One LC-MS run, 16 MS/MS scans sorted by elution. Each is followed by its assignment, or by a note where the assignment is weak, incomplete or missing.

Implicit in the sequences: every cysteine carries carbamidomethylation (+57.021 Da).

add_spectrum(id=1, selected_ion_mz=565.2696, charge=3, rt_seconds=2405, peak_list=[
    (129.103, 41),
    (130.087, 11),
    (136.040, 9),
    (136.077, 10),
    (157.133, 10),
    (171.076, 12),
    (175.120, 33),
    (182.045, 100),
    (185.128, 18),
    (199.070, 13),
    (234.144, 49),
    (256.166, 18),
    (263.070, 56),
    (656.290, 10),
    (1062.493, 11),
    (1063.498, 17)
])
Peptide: DM(+15.99)LAALPTAHGYSDSK at M+1
Assignment confidence: probable
Other contenders: none found
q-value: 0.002
Peak assignments: y1-H2O 129.10, y1-NH3 130.09, Y immonium 136.08, b2-CH4SO 199.07, y2 234.14, internal LAA 256.17, b2 263.07, y6 656.29, y10 1062.49, y10 isotope 1063.50

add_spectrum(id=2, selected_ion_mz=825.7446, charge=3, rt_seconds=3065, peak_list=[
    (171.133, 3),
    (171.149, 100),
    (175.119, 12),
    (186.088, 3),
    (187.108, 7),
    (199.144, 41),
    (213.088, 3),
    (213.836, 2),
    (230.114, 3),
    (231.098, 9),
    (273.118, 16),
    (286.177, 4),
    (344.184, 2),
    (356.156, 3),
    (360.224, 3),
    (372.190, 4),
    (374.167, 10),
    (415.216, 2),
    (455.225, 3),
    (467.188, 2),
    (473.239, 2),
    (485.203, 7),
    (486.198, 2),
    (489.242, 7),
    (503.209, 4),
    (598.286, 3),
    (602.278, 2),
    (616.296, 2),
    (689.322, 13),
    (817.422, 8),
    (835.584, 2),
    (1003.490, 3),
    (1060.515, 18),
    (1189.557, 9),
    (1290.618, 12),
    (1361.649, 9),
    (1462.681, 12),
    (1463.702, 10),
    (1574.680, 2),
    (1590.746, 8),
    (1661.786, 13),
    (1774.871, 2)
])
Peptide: VVSGQTEIAQTATEGWKAENAQ(+0.98)R
Assignment confidence: likely
Other contenders: VVSGQTEIAQTATEGWKAEN(+0.98)AQR (unlikely)
Peak assignments for the first candidate: a2 171.15, y1 175.12, internal GQ 186.09, internal VS 187.11, b2 199.14, internal TE-H2O 213.09, internal QT 230.11, internal TE 231.10, internal SGQ 273.12, b3 286.18, internal TEI 344.18, internal VSGQ 372.19, internal SGQT 374.17, internal TEIA 415.22, y4 489.24, y6 689.32, y7 817.42, y8 1003.49, y9 1060.52, y10 1189.56, y11 1290.62, y12 1361.65, y13 1462.68, y14 1590.75, y15 1661.79, y16 1774.87

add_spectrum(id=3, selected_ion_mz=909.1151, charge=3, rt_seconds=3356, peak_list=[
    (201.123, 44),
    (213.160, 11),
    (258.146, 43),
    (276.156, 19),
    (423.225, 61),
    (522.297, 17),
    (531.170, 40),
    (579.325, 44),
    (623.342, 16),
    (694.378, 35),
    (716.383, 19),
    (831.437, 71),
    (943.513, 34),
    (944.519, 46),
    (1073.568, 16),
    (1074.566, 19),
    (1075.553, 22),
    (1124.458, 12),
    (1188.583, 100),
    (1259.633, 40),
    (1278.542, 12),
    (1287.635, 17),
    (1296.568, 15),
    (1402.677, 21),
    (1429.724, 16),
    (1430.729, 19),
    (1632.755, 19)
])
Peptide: SIEDGNDRSHAIGLGQMNLHGYLAR at M+1
Assignment confidence: likely
Other contenders: SIEDGN(+0.98)DRSHAIGLGQMNLHGYLAR (unlikely)
Peak assignments for the first candidate: b2 201.12, y4 522.30, y5 579.33, y6 716.38, y8 943.51, y8 isotope 944.52, y9 1074.57, y11 1259.63, y13 1429.72, y13 isotope 1430.73, b16-H2O 1632.76

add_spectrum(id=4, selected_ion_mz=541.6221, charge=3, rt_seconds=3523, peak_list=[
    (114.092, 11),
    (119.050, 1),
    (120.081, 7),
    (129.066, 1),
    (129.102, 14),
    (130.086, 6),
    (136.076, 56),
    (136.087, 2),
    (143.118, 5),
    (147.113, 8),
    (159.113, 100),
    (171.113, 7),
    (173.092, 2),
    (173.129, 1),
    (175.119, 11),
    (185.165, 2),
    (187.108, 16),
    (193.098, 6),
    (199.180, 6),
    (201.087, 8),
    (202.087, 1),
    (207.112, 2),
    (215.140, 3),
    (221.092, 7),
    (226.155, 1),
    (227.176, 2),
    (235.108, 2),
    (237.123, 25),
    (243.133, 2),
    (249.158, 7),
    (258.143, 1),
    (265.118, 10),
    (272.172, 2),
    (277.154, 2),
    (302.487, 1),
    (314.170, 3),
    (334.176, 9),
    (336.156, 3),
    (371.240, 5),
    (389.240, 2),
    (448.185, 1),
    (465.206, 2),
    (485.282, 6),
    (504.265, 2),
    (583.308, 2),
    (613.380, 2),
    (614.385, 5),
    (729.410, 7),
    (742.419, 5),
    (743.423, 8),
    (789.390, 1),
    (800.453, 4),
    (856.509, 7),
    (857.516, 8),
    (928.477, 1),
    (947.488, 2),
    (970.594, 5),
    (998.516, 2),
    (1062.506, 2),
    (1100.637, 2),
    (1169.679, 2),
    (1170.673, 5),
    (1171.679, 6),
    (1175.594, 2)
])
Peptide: LGYLLDM(+15.99)APKDLEK at M+1
Assignment confidence: confident
Other contenders: none found
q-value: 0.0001
Peak assignments: y1-H2O 129.10, y1-NH3 130.09, Y immonium 136.08, a2 143.12, y1 147.11, b2 171.11, y2-H2O 258.14, b3 334.18, y3 389.24, y4 504.27, internal PKDLE 583.31, y6 729.41, y7 800.45, y8 947.49, y9-CH4SO 998.52, y9 1062.51, y10 1175.59

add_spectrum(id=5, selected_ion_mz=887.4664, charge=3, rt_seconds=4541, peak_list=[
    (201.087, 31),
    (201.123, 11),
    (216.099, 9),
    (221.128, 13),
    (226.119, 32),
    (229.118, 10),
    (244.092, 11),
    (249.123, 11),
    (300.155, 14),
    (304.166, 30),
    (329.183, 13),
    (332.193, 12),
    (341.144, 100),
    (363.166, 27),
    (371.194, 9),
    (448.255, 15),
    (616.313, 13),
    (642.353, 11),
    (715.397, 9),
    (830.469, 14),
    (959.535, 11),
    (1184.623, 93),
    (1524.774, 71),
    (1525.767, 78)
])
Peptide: FTGGIGTVGVFVPQDPGAEGELAKQGK at M+1
Assignment confidence: possible
Other contenders: none found
Peak assignments: internal TGG 216.10, a2 221.13, internal PGA 226.12, b2 249.12, internal GEL 300.16, internal GVF 304.17, internal TGGI 329.18, y3 332.19, internal PQD 341.14, b4 363.17, internal GELA 371.19, b7-H2O 616.31, y8 830.47, y12 1184.62, y15 1524.77, y15 isotope 1525.77

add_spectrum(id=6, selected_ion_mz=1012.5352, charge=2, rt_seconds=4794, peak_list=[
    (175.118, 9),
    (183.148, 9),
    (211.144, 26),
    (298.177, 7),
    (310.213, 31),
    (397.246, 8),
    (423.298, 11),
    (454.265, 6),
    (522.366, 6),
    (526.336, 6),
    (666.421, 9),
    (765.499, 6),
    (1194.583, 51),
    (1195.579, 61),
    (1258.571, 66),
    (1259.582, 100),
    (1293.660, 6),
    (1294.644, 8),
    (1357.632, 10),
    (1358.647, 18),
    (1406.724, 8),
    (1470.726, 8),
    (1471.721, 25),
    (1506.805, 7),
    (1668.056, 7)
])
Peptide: GVSPLVLVPTYTM(+15.99)STSQAR at M+1
Assignment confidence: probable
Other contenders: none found
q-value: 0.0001
Peak assignments: y1 175.12, internal SPL 298.18, internal PLV 310.21, internal VSPL 397.25, internal PLVL 423.30, b5 454.27, internal PLVLV 522.37, b7 666.42, b8 765.50, y11 1258.57, y11 isotope 1259.58, y12 1357.63, y13-CH4SO 1406.72, y13 1470.73, y13 isotope 1471.72

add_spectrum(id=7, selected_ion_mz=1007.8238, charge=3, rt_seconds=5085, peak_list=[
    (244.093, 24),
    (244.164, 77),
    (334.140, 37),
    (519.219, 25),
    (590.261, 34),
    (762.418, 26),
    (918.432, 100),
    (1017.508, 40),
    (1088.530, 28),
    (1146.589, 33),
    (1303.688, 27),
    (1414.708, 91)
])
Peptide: AGQDFAVGYSPERIDPGNPTWGFVNTPK at M+1
Assignment confidence: possible
Other contenders: none found
Peak assignments: internal QD 244.09, y2 244.16, internal DFA 334.14, b5 519.22, b6 590.26, y7 762.42, y10 1146.59, y13 1414.71

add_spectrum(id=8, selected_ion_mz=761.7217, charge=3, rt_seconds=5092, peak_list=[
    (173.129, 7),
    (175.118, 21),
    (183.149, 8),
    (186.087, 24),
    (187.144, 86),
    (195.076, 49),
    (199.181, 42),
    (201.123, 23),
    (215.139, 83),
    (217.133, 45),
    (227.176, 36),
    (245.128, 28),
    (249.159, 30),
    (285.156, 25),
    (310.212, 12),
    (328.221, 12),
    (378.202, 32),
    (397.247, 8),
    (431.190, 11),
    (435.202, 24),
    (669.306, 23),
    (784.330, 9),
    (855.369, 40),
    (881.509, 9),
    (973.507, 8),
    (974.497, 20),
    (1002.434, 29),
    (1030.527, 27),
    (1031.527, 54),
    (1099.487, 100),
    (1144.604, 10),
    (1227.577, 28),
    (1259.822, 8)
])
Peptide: ILTVTSVGGAVGQPFADAYCGAK at M+1
Assignment confidence: probable
Other contenders: none found
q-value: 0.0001
Peak assignments: internal GGA 186.09, a2 199.18, y2-NH3 201.12, b2 227.18, internal VGQ 285.16, b3-H2O 310.21, b3 328.22, internal PFAD 431.19, y4 435.20, y6 669.31, y7 784.33, y8 855.37, b10-H2O 881.51, y9 1002.43, y10 1099.49

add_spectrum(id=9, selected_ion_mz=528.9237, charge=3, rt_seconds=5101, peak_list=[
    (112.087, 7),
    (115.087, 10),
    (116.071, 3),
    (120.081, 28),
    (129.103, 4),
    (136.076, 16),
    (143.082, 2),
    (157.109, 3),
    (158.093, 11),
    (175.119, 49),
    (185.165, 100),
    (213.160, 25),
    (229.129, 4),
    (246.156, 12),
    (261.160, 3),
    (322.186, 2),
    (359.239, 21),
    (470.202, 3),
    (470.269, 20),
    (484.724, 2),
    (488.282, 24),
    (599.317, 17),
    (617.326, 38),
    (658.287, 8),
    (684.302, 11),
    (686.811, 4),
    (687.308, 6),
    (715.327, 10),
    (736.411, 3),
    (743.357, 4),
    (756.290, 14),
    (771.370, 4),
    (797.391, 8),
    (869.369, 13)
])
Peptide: VLFEVAGVDEELAR + a calcium ion in place of two protons (+37.947 Da) (site open)
Assignment confidence: probable
Other contenders: none found
Peak assignments: R-NH3 immonium 112.09, F immonium 120.08, y1-H2O 157.11, y1-NH3 158.09, y1 175.12, a2 185.17, b2 213.16, y2-NH3 229.13, y2 246.16, internal LF 261.16, y3 359.24, y4-H2O 470.27, y4 488.28, y5-H2O 599.32, y5 617.33, y12^2 686.81, y12^2 isotope 687.31, y7 869.37

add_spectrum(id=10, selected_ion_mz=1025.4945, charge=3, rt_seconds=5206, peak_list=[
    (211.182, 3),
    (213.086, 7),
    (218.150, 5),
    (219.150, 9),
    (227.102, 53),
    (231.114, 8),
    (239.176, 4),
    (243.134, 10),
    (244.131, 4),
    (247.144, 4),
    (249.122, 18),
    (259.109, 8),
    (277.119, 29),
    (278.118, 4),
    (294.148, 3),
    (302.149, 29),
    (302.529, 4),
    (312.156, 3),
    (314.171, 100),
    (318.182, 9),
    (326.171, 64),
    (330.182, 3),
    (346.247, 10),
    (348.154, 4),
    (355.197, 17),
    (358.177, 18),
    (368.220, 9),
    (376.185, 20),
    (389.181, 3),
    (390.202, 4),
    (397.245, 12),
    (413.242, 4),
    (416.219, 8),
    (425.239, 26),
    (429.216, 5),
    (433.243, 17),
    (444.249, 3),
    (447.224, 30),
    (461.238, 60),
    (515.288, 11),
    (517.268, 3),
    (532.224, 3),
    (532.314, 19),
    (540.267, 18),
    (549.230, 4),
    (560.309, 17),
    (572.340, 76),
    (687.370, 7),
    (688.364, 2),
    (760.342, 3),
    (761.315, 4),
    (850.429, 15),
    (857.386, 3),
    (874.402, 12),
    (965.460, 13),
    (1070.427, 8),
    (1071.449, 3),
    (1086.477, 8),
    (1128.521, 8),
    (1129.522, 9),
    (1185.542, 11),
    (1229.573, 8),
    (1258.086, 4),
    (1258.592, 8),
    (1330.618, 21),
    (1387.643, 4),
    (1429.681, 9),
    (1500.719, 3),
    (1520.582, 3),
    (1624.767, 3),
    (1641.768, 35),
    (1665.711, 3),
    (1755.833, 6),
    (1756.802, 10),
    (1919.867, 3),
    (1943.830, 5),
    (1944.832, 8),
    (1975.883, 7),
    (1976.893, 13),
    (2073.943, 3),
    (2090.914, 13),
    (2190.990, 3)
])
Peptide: AIEFVPEVVN(+0.98)GYNPDVTTYDYDPEKAK
Assignment confidence: possible
Other contenders: AIEFVPEVVNGYN(+0.98)PDVTTYDYDPEKAK (possible)
Peak assignments for the first candidate: internal PD 213.09, y2 218.15, internal FV-CO 219.15, internal PE 227.10, internal IE 243.13, internal FV 247.14, internal EF-CO 249.12, internal EF-H2O 259.11, internal EF 277.12, internal PDV 312.16, b3 314.17, internal VPE 326.17, y3 346.25, internal PEK 355.20, internal EFV-H2O 358.18, internal EFV 376.19, internal IEF 390.20, internal VPEV 425.24, a4 433.24, b4 461.24, a5 532.31, internal PEVVN(+0.98) 540.27, b5 560.31, y5 572.34, y6 687.37, y7 850.43, y8 965.46, y19-H2O^2 1086.48, y9 1128.52, y9 isotope 1129.52, y10 1229.57, y22^2 1258.09, y22^2 isotope 1258.59, y11 1330.62, y12 1429.68, y14-NH3 1624.77, y14 1641.77, y15 1755.83, y17 1975.88, y17 isotope 1976.89, y18 2090.91

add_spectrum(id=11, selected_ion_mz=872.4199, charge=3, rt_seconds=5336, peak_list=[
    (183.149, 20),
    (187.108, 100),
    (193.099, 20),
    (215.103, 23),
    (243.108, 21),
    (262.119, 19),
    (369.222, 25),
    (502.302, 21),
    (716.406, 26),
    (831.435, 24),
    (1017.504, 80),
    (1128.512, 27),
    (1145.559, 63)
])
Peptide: DVFNEDFTKM(+15.99)LIQGEDAQQTIR at M+1
Assignment confidence: possible
Other contenders: DVFN(+0.98)EDFTKM(+15.99)LIQGEDAQQTIR (unlikely)
Peak assignments for the first candidate: a2 187.11, b2 215.10, internal FN 262.12, y6 716.41, y7 831.44, y9 1017.50, y10 1145.56

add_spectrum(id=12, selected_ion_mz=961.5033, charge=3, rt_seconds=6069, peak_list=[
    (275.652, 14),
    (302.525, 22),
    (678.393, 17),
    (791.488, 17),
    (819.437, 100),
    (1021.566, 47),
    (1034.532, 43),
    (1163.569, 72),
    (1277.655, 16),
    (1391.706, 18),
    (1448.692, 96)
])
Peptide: PRPDVIITEVGGTVGDIESQPFLESAR
Assignment confidence: probable
Other contenders: none found
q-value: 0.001
Peak assignments: b6 678.39, b7 791.49, y7 819.44, b9 1021.57, y9 1034.53, y10 1163.57, y12 1391.71, y13 1448.69

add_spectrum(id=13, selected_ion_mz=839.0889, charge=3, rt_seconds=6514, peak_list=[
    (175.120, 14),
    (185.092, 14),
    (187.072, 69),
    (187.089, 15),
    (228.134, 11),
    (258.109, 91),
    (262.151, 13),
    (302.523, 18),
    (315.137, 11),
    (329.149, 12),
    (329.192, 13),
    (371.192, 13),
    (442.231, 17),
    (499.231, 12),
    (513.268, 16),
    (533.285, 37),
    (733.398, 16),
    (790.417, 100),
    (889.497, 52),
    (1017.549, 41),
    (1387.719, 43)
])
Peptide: DAAIAALNAEGMPSWQVGTVGFGPR
Assignment confidence: confident
Other contenders: none found
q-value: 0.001
Peak assignments: y1 175.12, internal PS 185.09, b2 187.07, internal LN 228.13, b3 258.11, y3 329.19, b4 371.19, b5 442.23, internal PSWQ 499.23, b6 513.27, y5 533.29, y7 733.40, y8 790.42, y9 889.50, y10 1017.55, y13 1387.72

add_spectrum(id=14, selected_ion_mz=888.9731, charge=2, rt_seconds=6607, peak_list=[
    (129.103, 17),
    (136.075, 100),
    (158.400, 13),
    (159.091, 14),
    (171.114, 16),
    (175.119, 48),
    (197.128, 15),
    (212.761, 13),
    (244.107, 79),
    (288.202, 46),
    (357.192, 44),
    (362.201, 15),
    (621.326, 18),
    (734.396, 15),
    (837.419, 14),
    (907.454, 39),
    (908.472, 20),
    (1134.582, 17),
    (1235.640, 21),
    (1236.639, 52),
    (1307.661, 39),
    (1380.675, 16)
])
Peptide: WGILATGGIAGAFASDLR at M+1
Assignment confidence: probable
Other contenders: none found
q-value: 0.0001
Peak assignments: W immonium 159.09, internal GI 171.11, y1 175.12, b2 244.11, y2 288.20, b3 357.19, y9 907.45, y12 1134.58, y13 1235.64, y13 isotope 1236.64

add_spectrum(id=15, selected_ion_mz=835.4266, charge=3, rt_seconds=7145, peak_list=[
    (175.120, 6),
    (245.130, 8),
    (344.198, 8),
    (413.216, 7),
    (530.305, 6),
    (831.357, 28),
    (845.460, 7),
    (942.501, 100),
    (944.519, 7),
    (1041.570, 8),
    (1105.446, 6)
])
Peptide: AGEDEVM(+15.99)VPFVSAIVPTVDVQAGR at M+2
Assignment confidence: possible
Other contenders: AGEDEVMVP(+15.99)FVSAIVPTVDVQAGR at M+2 (unlikely)
Peak assignments for the first candidate: y1 175.12, internal PF 245.13, internal VPF 344.20, y5 530.31, y9 942.50, y10 1041.57

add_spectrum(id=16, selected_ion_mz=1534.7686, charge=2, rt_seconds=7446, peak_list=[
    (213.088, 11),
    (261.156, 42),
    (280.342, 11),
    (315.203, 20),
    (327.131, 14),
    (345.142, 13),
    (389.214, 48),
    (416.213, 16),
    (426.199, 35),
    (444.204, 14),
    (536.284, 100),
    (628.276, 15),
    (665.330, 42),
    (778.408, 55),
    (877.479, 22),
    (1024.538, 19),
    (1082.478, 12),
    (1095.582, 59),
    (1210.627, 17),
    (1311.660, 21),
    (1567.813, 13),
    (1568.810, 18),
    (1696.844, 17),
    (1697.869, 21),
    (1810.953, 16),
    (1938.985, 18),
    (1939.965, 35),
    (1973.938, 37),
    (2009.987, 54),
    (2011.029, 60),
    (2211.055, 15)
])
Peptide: ETNVLDDATVAELEKQTDAFVLEFQGGK at M+1
Assignment confidence: confident
Other contenders: none found
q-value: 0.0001
Peak assignments: b2-H2O 213.09, y3 261.16, b3-H2O 327.13, b3 345.14, y4 389.21, a4 416.21, b4-H2O 426.20, b4 444.20, y5 536.28, y6 665.33, y7 778.41, y8 877.48, y9 1024.54, y10 1095.58, y11 1210.63, y12 1311.66, y14 1567.81, y14 isotope 1568.81, y15 1696.84, y17 1938.99, y18 2009.99

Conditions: The sample was taken from Microbacterium sp. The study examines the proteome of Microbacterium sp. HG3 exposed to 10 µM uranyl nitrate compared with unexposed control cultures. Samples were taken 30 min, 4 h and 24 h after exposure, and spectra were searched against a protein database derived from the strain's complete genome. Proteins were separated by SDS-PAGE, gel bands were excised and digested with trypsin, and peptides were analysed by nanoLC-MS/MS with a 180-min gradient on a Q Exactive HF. Recorded for this sample: strain: HG3. enzyme=trypsin. Instrument: Q Exactive HF.